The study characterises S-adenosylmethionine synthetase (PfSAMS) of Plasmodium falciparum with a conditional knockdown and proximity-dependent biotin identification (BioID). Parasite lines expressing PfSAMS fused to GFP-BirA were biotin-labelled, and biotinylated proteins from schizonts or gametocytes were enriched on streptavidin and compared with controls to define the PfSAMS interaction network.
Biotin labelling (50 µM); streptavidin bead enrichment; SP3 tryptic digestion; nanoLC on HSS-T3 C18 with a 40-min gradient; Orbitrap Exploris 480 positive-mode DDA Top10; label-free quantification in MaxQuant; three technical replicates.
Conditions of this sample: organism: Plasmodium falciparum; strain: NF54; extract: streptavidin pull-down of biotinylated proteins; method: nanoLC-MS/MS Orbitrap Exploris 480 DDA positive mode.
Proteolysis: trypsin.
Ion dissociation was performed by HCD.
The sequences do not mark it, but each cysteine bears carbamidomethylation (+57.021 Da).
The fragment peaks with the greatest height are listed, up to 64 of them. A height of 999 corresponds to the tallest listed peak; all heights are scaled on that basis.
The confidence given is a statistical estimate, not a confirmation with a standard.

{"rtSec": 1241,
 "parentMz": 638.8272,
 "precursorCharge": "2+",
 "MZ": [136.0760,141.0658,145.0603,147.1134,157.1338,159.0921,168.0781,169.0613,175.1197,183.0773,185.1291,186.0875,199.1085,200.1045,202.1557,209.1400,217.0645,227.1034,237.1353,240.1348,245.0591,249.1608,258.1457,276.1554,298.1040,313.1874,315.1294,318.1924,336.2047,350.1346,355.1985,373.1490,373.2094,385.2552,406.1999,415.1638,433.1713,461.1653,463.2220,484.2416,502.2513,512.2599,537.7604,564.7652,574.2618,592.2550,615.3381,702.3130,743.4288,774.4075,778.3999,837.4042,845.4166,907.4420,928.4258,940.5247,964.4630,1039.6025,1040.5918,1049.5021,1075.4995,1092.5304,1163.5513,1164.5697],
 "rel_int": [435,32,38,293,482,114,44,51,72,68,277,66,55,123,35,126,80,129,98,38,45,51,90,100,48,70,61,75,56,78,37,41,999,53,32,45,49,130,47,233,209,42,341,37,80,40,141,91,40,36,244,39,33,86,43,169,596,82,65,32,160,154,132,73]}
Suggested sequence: LAQGEYIEPEK, probability 99%
PTMs: none
Elemental formula: C57H89N13O20
Error: +4.0 ppm
Share of listed intensity explained: 71%
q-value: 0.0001
Measured neutral mass: 1275.640 Da
Residues the ladder does not order: none
Peaks accounted for:
ion	m/z
imm. Y	136.0760
y1	147.1134
a2	157.1338
b2	185.1291
internal-QG	186.0875
internal-EP-CO	199.1085
internal-AQ	200.1045
internal-EP	227.1034
y2-H2O	258.1457
y2	276.1554
b3	313.1874
internal-QGE	315.1294
internal-GEY	350.1346
y3-H2O	355.1985
y3	373.2094
internal-EYI	406.1999
internal-GEYI	463.2220
y4-H2O	484.2416
y4	502.2513
y9-H2O^2+	537.7604
y5	615.3381
y6	778.3999
y7	907.4420
y8	964.4630
y9-NH3	1075.4995
y9	1092.5304
y10	1163.5513